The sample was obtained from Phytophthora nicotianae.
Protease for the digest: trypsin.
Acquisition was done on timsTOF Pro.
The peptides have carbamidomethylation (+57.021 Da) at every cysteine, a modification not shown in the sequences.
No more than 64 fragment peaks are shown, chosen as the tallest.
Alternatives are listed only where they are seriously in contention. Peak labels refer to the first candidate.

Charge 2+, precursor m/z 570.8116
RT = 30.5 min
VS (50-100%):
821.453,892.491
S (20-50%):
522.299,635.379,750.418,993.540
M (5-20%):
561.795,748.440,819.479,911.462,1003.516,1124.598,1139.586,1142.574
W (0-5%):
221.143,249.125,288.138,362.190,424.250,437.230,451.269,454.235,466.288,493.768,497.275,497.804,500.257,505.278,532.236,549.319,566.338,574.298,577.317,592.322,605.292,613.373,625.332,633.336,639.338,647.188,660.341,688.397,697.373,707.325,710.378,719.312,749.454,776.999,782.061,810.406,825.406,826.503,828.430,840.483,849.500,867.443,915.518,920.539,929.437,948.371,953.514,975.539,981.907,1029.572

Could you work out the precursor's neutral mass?
Neutral mass: 1139.609 Da; formula: (m/z − 1.00728) × 2.

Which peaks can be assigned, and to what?
  451.27 y3
  522.30 y4
  750.42 y6
  821.45 y7
  892.49 y8
  993.54 y9
  497.28 y9²⁺
  249.13 b2
  505.28 y4-NH3
  975.54 y9-H2O
  561.80 precursor-H2O²⁺

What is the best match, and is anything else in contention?
FTAADIAYLR, almost certain, 99%

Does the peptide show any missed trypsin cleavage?
It has none.

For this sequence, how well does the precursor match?
With a calculated m/z of 570.8060, the error comes to +9.8 ppm.

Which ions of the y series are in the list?
y3, y4, y6, y7, y8 and y9.